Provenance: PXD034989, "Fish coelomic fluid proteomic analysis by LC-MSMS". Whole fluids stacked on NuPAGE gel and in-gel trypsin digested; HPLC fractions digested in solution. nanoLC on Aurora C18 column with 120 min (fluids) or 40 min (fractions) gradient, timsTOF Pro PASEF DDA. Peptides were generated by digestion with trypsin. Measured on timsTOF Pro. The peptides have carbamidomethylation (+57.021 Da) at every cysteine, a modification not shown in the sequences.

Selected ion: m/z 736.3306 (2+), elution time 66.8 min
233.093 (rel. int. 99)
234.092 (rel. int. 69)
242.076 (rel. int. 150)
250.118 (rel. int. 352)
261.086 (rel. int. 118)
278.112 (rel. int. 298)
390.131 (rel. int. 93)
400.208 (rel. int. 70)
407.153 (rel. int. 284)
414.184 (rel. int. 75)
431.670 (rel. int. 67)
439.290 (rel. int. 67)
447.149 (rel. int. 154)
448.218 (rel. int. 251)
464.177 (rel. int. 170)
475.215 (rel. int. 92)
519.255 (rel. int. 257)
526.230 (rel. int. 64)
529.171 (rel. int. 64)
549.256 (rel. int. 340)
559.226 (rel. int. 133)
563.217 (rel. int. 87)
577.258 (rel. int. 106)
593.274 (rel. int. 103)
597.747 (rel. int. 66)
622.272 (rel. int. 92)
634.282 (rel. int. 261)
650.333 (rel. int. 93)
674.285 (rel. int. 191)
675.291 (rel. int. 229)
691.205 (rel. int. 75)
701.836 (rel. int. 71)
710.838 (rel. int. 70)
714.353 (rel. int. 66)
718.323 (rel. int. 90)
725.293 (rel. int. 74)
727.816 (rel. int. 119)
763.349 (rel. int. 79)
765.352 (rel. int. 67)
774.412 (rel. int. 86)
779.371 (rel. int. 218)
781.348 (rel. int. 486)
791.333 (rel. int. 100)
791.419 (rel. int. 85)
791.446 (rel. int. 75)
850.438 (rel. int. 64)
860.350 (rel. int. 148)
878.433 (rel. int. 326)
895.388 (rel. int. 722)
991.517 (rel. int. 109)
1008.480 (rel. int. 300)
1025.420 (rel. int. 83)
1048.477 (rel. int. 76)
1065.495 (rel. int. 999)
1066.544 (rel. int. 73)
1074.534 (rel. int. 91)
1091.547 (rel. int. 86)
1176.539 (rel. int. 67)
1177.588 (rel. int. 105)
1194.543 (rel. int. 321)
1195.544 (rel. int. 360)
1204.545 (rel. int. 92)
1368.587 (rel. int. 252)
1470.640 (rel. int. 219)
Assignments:
- 250.12: a2
- 261.09: b2-17
- 278.11: b2
- 390.13: b3-17
- 407.15: b3
- 447.15: b4-17
- 448.22: y3
- 464.18: b4
- 519.26: y4
- 577.26: b5
- 634.28: y5
- 674.29: b6-17
- 727.82: parent-17(2+)
- 763.35: y6-18
- 781.35: y6
- 895.39: y7
- 1008.48: y8
- 1048.48: y9-17
- 1065.50: y9
- 1176.54: y10-18
- 1194.54: y10
- 1195.54: y10 isotope
Shortlist: {"NYEGLNFDADWK": "secure, 99%"}
Molecular formula: C67H90N16O22
Calculated mass: 1470.6416 Da
Mass error: +3.5 ppm
Share of listed intensity explained: 56%
Bond coverage: 8 of 11
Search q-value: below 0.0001
Source protein: Phospholipase B1, membrane-associated (si:dkey-177p2.18, A0A1S3MCD3)
Protein positions: 183-194
Measured neutral mass: 1470.647 Da